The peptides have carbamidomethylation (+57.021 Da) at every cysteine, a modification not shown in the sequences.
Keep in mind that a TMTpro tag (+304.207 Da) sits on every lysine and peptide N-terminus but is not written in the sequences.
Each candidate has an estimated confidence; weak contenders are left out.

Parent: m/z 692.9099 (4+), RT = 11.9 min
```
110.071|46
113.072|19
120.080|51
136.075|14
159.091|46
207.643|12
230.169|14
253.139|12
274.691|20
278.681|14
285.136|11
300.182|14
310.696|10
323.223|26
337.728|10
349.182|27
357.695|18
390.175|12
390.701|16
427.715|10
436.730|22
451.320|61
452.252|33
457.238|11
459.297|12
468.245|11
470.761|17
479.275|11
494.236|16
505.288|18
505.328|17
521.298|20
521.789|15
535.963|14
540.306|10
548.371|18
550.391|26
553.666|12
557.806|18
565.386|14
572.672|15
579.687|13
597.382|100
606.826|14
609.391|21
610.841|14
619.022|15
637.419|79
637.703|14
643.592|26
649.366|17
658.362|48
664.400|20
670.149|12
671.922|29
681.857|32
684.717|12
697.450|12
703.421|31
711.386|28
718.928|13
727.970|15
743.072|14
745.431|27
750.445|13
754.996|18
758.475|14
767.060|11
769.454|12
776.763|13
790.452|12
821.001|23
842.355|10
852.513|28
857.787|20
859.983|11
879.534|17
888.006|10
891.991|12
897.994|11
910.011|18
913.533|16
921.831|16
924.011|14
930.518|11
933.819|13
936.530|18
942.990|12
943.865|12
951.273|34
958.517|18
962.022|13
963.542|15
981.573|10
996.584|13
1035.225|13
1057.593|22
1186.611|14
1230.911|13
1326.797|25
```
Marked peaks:
159.09: imm W
310.70: y3-NH3(2+)
451.32: y1
452.25: b1
521.30: a2
550.39: y2
597.38: b5(2+)
637.42: y3
703.42: b7(2+)
758.48: internal-IKPD
852.51: b10(2+)
879.53: y5
936.53: b11-H2O(2+)
1057.59: b13-H2O(2+)
Possible identities:
  M[Oxidation]PVIKPDIANWELSVK | 99%
PTMs: oxidation on M1 | Theoretical neutral mass: 2767.6128 Da | Error: -0.8 ppm | Bond coverage: 8 of 15 | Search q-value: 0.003 | From protein: Propionyl-CoA carboxylase alpha chain, mitochondrial (PCCA, P05165) | Residues: 549-564 | Taxon: Homo sapiens | Order not fixed by the main ion series: P2-K5, P6-D7, I8-N10, E12-L13

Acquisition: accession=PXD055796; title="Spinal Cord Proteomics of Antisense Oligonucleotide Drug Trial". Sample from Homo sapiens. Recorded for this sample: run type: fraction series; material: spinal cord tissue; extract: high-pH reversed-phase peptide fraction; fraction: 23. The proteins had been digested by trypsin. Spectra were acquired by HCD fragmentation; the instrument was Orbitrap Astral.